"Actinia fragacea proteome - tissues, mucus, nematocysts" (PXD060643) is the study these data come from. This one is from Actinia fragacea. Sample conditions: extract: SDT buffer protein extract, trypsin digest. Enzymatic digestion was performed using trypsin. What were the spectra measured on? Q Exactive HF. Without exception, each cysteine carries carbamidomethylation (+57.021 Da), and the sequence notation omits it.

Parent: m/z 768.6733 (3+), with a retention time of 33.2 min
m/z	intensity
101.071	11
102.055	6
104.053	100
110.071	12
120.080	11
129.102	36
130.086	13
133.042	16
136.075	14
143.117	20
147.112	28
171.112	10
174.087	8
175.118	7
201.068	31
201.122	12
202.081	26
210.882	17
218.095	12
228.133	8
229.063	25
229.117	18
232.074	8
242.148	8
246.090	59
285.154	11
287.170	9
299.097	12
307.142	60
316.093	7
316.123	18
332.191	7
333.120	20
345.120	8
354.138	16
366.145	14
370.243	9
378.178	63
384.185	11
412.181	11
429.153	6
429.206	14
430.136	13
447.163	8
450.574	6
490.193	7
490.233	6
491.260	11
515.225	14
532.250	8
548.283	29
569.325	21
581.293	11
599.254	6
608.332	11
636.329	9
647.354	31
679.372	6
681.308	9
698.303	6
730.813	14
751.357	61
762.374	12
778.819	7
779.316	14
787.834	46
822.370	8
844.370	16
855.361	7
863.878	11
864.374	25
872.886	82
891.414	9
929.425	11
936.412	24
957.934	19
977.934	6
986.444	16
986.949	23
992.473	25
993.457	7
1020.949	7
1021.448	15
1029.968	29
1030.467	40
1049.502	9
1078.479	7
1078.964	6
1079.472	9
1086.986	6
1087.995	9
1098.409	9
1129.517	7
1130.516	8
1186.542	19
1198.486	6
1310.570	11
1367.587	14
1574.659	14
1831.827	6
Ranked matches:
  MNSGGIGINNCGHTEDVGIACK | 0.99
Modifications: only the fixed ones
Calculated mass: 2303.0093 Da
Mass error: -4.9 ppm
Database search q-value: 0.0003
From protein: Deleted in malignant brain tumors 1 protein-like (LOC116299620, A0A6P8IDD0)
Location: 1176-1197
Observed mass: 2302.998 Da
Stretches of unproven order: N10-C11
Interpreted peaks: {"imm. E": 102.055, "imm. M": 104.053, "imm. H": 110.071, "y1-H2O+": 129.102, "y1-NH3+": 130.086, "imm. C(cam)": 133.042, "int GI-CO": 143.117, "y1+": 147.112, "int GI": 171.112, "int NS-CO": 174.087, "int NS": 202.081, "a2+": 218.095, "int IN": 228.133, "b2-NH3+": 229.063, "int AC": 232.074, "int GIA": 242.148, "b2+": 246.090, "int GIN": 285.154, "y2+": 307.142, "b3-NH3+": 316.093, "int NSGG": 316.123, "b3+": 333.120, "y3+": 378.178, "b5-H2O+": 429.153, "b5-NH3+": 430.136, "b5+": 447.163, "y4+": 491.260, "y5+": 548.283, "b7-H2O+": 599.254, "y6+": 647.354, "b14-H2O++": 698.303, "y13++": 730.813, "y7+": 762.374, "y14-H2O++": 778.819, "y14-NH3++": 779.316, "y14++": 787.834, "y15++": 844.370, "y16-H2O++": 863.878, "y16-NH3++": 864.374, "y16++": 872.886, "y8+": 891.414, "y17++": 929.425, "y18++": 957.934, "y19-NH3++": 977.934, "y19++": 986.444, "y19++ isotope": 986.949, "y9+": 992.473, "y20-H2O++": 1020.949, "y20-NH3++": 1021.448, "y20++": 1029.968, "y20++ isotope": 1030.467, "y21-NH3++": 1078.479, "y21++": 1086.986, "y10+": 1129.517, "y10+ isotope": 1130.516, "y11+": 1186.542, "y14+": 1574.659}